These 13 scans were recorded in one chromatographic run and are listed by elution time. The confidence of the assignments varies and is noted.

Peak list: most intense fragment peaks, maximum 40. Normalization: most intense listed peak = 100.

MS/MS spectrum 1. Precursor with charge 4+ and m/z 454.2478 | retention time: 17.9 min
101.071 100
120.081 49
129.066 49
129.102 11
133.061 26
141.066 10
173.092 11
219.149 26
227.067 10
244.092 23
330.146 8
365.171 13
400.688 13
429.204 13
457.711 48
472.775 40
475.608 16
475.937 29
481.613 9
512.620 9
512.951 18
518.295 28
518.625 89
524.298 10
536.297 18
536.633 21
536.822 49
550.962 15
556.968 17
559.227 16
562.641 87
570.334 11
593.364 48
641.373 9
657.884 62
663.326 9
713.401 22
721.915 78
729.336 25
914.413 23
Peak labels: [(101.071, "a_2"), (120.081, "F immonium"), (129.066, "b_2"), (244.092, "b_3"), (472.775, "y_8^2+"), (481.613, "y_12^3+"), (518.295, "internal EIKF"), (524.298, "y_13^3+"), (536.822, "y_9^2+"), (562.641, "y_14^3+"), (570.334, "y_5"), (593.364, "y_10^2+"), (641.373, "y_6"), (657.884, "y_11^2+"), (713.401, "y_12-NH3^2+"), (721.915, "y_12^2+")]
What it could be:
  GADQQEIKFRAPVQAR (99%)

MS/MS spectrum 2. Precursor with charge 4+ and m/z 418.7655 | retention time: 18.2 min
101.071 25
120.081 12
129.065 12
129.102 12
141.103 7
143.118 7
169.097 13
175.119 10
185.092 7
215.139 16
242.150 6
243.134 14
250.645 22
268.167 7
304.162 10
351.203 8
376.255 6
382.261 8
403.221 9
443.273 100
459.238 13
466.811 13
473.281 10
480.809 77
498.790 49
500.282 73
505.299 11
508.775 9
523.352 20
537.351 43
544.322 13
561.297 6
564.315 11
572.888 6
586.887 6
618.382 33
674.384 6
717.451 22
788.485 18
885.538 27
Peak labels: [(101.071, "Q immonium"), (120.081, "b_2-NH3^2+"), (175.119, "y_1"), (250.645, "y_4^2+"), (304.162, "y_2"), (473.281, "y_8-NH3^2+"), (480.809, "b_8^2+"), (500.282, "y_4"), (537.351, "b_9^2+"), (586.887, "b_10^2+")]
What it could be:
  VRVVQKLHLVPVER (90%)
Probable co-eluting peptide: GAIEPAVLEKTK, 3+, precursor 419.25. Ions: b_2 129.065, b_3 242.150, y_3 376.255, y_4 505.299, y_5 618.382, y_6 717.451, y_7 788.485, y_8 885.538

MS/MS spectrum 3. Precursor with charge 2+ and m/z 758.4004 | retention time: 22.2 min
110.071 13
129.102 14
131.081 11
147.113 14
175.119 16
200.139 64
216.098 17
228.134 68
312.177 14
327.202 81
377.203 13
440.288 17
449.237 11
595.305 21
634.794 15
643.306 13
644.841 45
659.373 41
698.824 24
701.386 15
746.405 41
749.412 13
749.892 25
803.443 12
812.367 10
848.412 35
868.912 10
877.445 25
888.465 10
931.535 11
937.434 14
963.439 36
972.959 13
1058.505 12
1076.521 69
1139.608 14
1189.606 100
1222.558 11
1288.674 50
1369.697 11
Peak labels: [(129.102, "y_1-H2O"), (147.113, "y_1"), (200.139, "a_2"), (228.134, "b_2"), (327.202, "b_3"), (377.203, "y_3"), (440.288, "b_4"), (595.305, "y_10^2+"), (644.841, "y_11^2+"), (701.386, "y_12^2+"), (749.892, "precursor-NH3^2+"), (848.412, "y_7"), (963.439, "y_8"), (1058.505, "y_9-H2O"), (1076.521, "y_9"), (1139.608, "b_10"), (1189.606, "y_10"), (1288.674, "y_11"), (1369.697, "b_12")]
What it could be:
  NLVIIDAREDTEK (90%)
Probable co-eluting peptide: SAGLAHLTHYCNQMSPLHHR, 3+, precursor 758.37. Ions: y_1 175.119, b_3 216.098, y_2 312.177, y_3 449.237, y_5 659.373, y_6 746.405, y_7 877.445, b_9 888.465, y_10 1222.558

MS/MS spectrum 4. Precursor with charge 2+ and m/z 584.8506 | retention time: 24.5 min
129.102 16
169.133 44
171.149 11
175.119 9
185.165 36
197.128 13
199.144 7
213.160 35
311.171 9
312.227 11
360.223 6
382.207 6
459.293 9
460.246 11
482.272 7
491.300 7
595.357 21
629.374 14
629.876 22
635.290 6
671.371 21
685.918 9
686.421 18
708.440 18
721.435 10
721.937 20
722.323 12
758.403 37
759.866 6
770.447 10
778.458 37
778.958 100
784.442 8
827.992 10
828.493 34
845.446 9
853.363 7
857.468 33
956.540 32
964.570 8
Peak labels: [(129.102, "y_1-H2O"), (185.165, "a_2"), (213.160, "b_2"), (312.227, "b_3"), (360.223, "y_4"), (459.293, "y_5"), (671.371, "y_7"), (758.403, "y_8"), (857.468, "y_9"), (956.540, "y_10")]
What it could be:
  LVVVSPDVGGVK (99%)

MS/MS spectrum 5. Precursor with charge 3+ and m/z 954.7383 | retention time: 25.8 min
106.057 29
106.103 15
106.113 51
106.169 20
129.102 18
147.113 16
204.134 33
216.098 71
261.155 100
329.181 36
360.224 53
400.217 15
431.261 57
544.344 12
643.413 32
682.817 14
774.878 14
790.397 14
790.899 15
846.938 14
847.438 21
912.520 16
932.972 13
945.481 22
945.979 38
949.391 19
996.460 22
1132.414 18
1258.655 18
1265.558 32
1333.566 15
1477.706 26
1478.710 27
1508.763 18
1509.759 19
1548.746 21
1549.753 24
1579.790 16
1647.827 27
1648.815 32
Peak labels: [(129.102, "y_1-H2O"), (147.113, "y_1"), (204.134, "y_2"), (1132.414, "b_9"), (1333.566, "y_12")]
What it could be:
  RFNEDCYCTIGQVGNTQHMNEMSGK (60%)
Probable co-eluting peptide: TNIASYSCRPGDVIAVGGK, 2+, precursor 954.49. Ions: b_2 216.098, y_3 261.155, b_3 329.181, y_4 360.224, b_4 400.217, y_5 431.261, y_6 544.344, y_7 643.413, y_10 912.520, b_9 996.460, y_13 1258.655, b_12 1265.558, b_14 1477.706, b_15 1548.746, y_16 1579.790

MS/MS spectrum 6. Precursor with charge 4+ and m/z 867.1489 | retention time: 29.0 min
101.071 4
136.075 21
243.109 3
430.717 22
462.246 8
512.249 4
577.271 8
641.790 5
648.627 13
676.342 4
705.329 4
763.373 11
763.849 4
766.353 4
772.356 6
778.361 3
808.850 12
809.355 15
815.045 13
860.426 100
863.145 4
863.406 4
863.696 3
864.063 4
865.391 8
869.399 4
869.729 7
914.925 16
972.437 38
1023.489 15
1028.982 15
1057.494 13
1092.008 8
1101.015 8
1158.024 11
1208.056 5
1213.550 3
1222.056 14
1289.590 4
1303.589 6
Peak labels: [(101.071, "Q immonium"), (136.075, "Y immonium"), (243.109, "internal NQ"), (430.717, "y_7^2+"), (462.246, "y_3"), (512.249, "y_8^2+"), (577.271, "y_4"), (648.627, "b_16^3+"), (676.342, "y_5"), (705.329, "y_12^2+"), (763.373, "y_6"), (772.356, "b_20^3+"), (808.850, "b_13^2+"), (809.355, "b_13^2+ isotope"), (815.045, "b_21^3+"), (860.426, "y_7"), (865.391, "b_14^2+"), (869.399, "b_22^3+"), (869.729, "b_22^3+ isotope"), (914.925, "b_15^2+"), (972.437, "b_16^2+"), (1023.489, "y_8"), (1028.982, "b_17^2+"), (1057.494, "b_18^2+"), (1092.008, "b_19-H2O^2+"), (1101.015, "b_19^2+"), (1158.024, "b_20^2+"), (1213.550, "b_21-NH3^2+"), (1222.056, "b_21^2+"), (1303.589, "b_22^2+")]
What it could be:
  DMSRPTHYERNNDIVDLGSNQYPSVDWTR (90%)

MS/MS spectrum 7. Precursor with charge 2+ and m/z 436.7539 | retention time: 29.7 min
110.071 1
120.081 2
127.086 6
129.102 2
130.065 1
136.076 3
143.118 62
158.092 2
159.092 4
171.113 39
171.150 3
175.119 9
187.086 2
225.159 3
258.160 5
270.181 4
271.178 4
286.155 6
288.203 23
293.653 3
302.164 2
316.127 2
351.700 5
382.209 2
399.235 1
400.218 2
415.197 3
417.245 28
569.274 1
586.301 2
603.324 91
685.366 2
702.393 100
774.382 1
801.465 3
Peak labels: [(143.118, "a_2"), (158.092, "y_1-NH3"), (159.092, "W immonium"), (171.113, "b_2"), (175.119, "y_1"), (258.160, "internal VW-CO"), (270.181, "b_3"), (271.178, "y_2-NH3"), (286.155, "internal VW"), (288.203, "y_2"), (293.653, "y_4-NH3^2+"), (302.164, "y_4^2+"), (316.127, "internal WE"), (351.700, "y_5^2+"), (399.235, "y_3-H2O"), (400.218, "y_3-NH3"), (415.197, "internal VWE"), (417.245, "y_3"), (586.301, "y_4-NH3"), (603.324, "y_4"), (685.366, "y_5-NH3"), (702.393, "y_5"), (801.465, "y_6")]
What it could be:
  AVVWELR (99%)

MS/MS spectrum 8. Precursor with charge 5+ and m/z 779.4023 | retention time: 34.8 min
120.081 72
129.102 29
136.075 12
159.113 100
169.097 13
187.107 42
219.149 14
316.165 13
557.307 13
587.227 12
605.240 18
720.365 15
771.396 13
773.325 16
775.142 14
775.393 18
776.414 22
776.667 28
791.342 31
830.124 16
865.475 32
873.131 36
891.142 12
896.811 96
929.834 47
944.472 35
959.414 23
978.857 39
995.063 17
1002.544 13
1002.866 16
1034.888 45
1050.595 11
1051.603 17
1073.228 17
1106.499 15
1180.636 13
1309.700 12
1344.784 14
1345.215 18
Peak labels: [(120.081, "F immonium"), (129.102, "y_1-H2O"), (159.113, "a_2"), (169.097, "b_2-H2O"), (187.107, "b_2"), (316.165, "internal PAF"), (773.325, "b_8-H2O"), (791.342, "b_8"), (830.124, "y_21^3+"), (865.475, "y_7"), (873.131, "y_22^3+"), (896.811, "y_23^3+"), (929.834, "y_24^3+"), (978.857, "y_25^3+"), (995.063, "y_17^2+"), (1002.544, "y_26^3+"), (1034.888, "y_27^3+"), (1050.595, "y_9"), (1051.603, "y_18^2+"), (1073.228, "y_28^3+"), (1106.499, "b_11")]
What it could be:
  SVSSDSLDPAFVAEEQEIAKQQLIQEGKPEHLLEK (90%)

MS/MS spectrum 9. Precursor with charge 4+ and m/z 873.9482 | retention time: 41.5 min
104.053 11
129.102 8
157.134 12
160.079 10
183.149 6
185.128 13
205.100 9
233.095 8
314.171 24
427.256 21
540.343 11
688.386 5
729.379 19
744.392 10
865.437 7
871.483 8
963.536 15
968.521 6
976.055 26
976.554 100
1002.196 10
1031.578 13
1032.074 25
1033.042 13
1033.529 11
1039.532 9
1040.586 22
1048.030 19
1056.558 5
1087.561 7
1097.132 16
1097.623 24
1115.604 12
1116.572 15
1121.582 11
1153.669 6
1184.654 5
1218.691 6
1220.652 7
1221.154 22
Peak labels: [(104.053, "M immonium"), (129.102, "y_1-H2O"), (205.100, "a_2"), (233.095, "b_2"), (729.379, "y_6"), (1033.042, "y_17^2+"), (1039.532, "y_9-NH3"), (1056.558, "y_9"), (1087.561, "y_27^3+"), (1184.654, "y_10")]
What it could be:
  MTEQTLLNHFNVWSDEHLIKEVVPEDIQK (60%)

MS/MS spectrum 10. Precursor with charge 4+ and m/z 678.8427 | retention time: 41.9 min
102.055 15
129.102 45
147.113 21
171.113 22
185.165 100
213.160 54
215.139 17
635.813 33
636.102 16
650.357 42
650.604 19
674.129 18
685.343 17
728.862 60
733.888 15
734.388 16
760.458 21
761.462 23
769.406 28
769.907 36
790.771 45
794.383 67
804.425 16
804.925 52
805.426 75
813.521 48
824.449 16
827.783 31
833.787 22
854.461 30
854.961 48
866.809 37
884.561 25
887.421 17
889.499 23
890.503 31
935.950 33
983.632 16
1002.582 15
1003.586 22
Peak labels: [(102.055, "a_1"), (215.139, "a_2"), (635.813, "y_11^2+"), (685.343, "y_12^2+"), (728.862, "y_13^2+"), (794.383, "y_14^2+"), (824.449, "b_7-H2O"), (887.421, "y_15^2+"), (935.950, "y_16^2+")]
What it could be:
  EIEKTLQPWMSVFYDETGAVGRR (90%)

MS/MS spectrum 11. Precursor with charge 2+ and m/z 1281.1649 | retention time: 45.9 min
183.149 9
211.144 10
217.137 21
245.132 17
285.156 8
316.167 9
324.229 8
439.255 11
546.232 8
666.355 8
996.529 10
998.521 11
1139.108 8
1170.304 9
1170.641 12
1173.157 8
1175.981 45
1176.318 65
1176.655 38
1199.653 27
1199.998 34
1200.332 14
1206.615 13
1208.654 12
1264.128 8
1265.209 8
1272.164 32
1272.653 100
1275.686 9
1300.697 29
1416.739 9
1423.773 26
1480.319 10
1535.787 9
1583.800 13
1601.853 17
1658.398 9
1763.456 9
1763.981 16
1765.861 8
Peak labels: [(285.156, "b_3"), (666.355, "b_7-NH3"), (996.529, "y_17^2+"), (998.521, "y_8"), (1139.108, "y_20^2+"), (1272.164, "precursor-H2O^2+"), (1272.653, "precursor-NH3^2+"), (1416.739, "y_12"), (1765.861, "y_15")]
What it could be:
  QGVIGDLLYGEAAYIHELRGQMK (60%)

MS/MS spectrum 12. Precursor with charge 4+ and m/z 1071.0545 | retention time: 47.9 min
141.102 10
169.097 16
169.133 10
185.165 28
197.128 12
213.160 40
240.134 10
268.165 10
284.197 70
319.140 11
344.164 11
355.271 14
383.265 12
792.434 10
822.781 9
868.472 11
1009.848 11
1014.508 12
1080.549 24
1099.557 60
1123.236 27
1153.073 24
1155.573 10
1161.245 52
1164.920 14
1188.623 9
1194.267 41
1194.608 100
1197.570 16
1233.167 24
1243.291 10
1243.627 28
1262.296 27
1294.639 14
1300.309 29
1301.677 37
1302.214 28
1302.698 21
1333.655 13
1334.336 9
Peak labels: [(185.165, "a_2"), (213.160, "b_2"), (284.197, "b_3"), (319.140, "internal NGF"), (355.271, "a_4"), (383.265, "b_4"), (792.434, "y_14^2+"), (1009.848, "y_27^3+"), (1014.508, "y_19^2+"), (1080.549, "y_29^3+"), (1099.557, "y_30^3+"), (1123.236, "y_31^3+"), (1161.245, "y_32^3+"), (1194.267, "y_33^3+"), (1194.608, "y_33^3+ isotope"), (1233.167, "y_23^2+"), (1243.291, "y_34^3+"), (1243.627, "y_34^3+ isotope"), (1262.296, "y_35^3+"), (1300.309, "y_36^3+")]
What it could be:
  IVAVNGFVNAGPDFYDHPKVLNGASDLLVEAFGEIGRHSR (90%)

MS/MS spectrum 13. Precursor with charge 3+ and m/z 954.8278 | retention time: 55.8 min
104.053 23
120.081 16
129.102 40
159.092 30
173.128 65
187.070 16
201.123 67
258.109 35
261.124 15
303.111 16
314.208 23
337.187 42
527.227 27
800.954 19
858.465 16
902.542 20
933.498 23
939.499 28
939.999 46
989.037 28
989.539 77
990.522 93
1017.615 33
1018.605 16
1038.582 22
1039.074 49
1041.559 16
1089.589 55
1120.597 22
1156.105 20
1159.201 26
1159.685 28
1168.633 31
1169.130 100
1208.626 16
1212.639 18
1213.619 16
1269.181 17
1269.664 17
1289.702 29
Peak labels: [(104.053, "M immonium"), (527.227, "b_5"), (902.542, "y_8"), (939.499, "y_17^2+"), (939.999, "y_17^2+ isotope"), (989.037, "y_18^2+"), (1038.582, "y_19^2+"), (1168.633, "y_21^2+")]
What it could be:
  [-17.0265]-QLGMNPYVVYDGLEGLIDGKIKEATR (60%)

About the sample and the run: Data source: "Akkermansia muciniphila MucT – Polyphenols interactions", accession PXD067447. Sample origin: Akkermansia muciniphila ATCC BAA-835. Sample conditions: strain: MucT (ATCC BAA-835); material: cells; medium: basal medium; treatment: vehicle control; time: 21 h. Protease used: trypsin. Mass spectrometer Orbitrap Exploris 480, fragmentation HCD.